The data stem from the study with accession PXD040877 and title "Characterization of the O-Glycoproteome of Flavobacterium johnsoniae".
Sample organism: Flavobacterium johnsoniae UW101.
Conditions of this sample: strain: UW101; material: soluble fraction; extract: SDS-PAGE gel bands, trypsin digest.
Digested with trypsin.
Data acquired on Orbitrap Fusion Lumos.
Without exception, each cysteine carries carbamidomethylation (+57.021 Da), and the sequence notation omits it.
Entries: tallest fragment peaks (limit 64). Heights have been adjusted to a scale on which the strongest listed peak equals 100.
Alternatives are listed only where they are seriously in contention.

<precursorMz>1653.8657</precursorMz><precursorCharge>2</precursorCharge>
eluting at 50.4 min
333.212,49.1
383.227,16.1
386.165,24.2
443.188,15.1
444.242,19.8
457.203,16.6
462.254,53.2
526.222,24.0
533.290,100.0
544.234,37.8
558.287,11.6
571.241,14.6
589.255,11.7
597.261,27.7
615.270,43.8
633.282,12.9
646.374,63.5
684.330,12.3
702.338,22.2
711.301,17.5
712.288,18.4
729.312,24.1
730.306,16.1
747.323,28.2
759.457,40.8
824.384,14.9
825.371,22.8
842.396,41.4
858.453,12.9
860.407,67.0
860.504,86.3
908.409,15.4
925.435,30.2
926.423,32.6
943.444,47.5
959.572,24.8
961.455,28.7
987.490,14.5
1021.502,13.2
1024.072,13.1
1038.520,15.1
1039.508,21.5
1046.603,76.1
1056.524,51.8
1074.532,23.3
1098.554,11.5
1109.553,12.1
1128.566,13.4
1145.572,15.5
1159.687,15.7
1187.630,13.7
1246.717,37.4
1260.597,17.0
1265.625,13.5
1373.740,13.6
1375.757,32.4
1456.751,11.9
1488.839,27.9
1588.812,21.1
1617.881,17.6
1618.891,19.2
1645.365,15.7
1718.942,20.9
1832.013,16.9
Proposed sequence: SASGTGTANLTIAN[+0.9840]SKLTEIESLSVTLLAESVK
Certainty: 0.95
Modified residues: deamidation on N14
Calculated mass: 3305.7454 Da
Bond coverage: 22 of 32
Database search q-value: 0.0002
Protein match: Lipid/polyisoprenoid-binding YceI-like domain-containing protein (Fjoh_1780, A5FJ04)
Position in protein: 54-86
Protein's organism: Flavobacterium johnsoniae
Residues the ladder does not order: S1-A8, S15-K16, S31-K33
Peak labels:
m/z 533.290: y5
m/z 860.504: y8
m/z 1046.603: y10
m/z 860.407: b10
m/z 646.374: y6
m/z 462.254: y4
m/z 1056.524: b12-H2O
m/z 333.212: y3
m/z 943.444: b11-H2O
m/z 615.270: b8-H2O
m/z 842.396: b10-H2O
m/z 759.457: y7
m/z 544.234: b7-H2O
m/z 1246.717: y12
m/z 1375.757: y13
m/z 961.455: b11
m/z 747.323: b9
m/z 1488.839: y14
m/z 959.572: y9
m/z 386.165: b5-H2O
m/z 729.312: b9-H2O
m/z 1074.532: b12
m/z 1588.812: b17
m/z 1718.942: y16
m/z 444.242: y4-H2O
m/z 1618.891: y15 isotope
m/z 1617.881: y15
m/z 1260.597: b14
m/z 1832.013: y17
m/z 1645.365: precursor-NH3(2+)
m/z 1159.687: y11
m/z 1145.572: b13
m/z 443.188: b6-H2O
m/z 1024.072: y19(2+)
m/z 633.282: b8